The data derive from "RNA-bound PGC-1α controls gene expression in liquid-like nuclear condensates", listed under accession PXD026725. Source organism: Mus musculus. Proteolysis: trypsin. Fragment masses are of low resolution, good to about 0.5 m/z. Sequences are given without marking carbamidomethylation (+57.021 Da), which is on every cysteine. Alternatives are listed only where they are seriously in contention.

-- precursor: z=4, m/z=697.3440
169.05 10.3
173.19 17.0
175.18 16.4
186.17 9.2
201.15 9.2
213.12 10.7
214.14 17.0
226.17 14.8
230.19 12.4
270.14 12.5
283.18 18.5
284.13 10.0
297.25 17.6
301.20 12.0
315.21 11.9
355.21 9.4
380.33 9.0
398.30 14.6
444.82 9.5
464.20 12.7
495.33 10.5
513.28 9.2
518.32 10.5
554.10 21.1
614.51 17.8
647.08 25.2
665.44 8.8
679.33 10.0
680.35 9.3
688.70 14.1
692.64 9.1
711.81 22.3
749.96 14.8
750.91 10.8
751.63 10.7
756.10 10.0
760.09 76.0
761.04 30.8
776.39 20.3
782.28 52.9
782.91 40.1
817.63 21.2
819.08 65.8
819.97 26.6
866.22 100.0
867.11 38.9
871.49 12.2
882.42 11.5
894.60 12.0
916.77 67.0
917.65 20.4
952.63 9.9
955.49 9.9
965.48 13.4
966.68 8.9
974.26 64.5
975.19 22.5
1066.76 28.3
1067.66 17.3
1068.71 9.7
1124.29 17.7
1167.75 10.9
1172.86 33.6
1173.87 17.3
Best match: AAATQPDGKDTPDEPWAFPAREFLR (99%)
Molecular formula: C125H184N34O39; Error: +0.3 ppm; Share of listed intensity explained: 51%; Bonds covered: 16 of 24; Protein match: Staphylococcal nuclease domain-containing protein 1 (Snd1, Q78PY7); Taxon: Mus musculus; Precursor neutral mass: 2785.347 Da; Stretches of unproven order: G8-K9, E14-P15, P19-L24
Annotated peaks: {"175.18": "y1", "186.17": "a3", "214.14": "b3", "270.14": "y2-H2O", "297.25": "b4-H2O", "315.21": "b4", "444.82": "y7^2+", "518.32": "y8^2+", "554.10": "y9^2+", "647.08": "y10^2+", "749.96": "y19^3+", "760.09": "y12^2+", "782.28": "y20^3+", "817.63": "y13^2+", "866.22": "y14^2+", "871.49": "y7-NH3 or b24^3+", "882.42": "y23^3+", "916.77": "y15^2+", "955.49": "b10", "974.26": "y16^2+", "1066.76": "y18^2+", "1124.29": "y19^2+", "1167.75": "b22-H2O^2+", "1172.86": "y20^2+"}